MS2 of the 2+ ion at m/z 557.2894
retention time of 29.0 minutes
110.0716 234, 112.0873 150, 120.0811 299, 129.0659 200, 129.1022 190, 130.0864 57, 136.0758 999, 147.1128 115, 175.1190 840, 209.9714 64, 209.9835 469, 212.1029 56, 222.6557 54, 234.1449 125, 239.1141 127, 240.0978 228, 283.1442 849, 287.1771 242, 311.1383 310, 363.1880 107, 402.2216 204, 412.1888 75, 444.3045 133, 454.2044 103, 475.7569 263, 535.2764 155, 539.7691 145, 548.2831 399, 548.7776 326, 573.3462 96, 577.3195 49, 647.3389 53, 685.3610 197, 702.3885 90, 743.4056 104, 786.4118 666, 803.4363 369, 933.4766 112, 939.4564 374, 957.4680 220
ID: YFTEELRR (almost certain)
Modified residues: none | Molecular formula: C50H76N14O15 | Precursor error: +2.5 ppm | Intensity explained: 71% | Bond coverage: 6 of 7 | Protein: Cell division cycle-associated 7-like protein (CDCA7L, Q96GN5) | Neutral mass: 1112.564 Da | Stretches of unproven order: L6-R7
Assigned peaks: immonium Y at 136.0758, a2 at 283.1442, y1 at 175.1190, y6-NH3 at 786.4118, parent-H2O 2+ at 548.2831, b7 at 939.4564, y6 at 803.4363, parent-NH3 2+ at 548.7776, b2 at 311.1383, immonium F at 120.0811, y7 2+ at 475.7569, y4 2+ at 287.1771, y6 2+ at 402.2216, y5-NH3 at 685.3610, immonium R-NH3 at 112.0873, y3 at 444.3045, y7-NH3 at 933.4766, y4 at 573.3462, y5 at 702.3885, b3 at 412.1888

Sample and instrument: Sample source (organism): Homo sapiens. The sample was digested using trypsin. MS2 fragmentation method: HCD.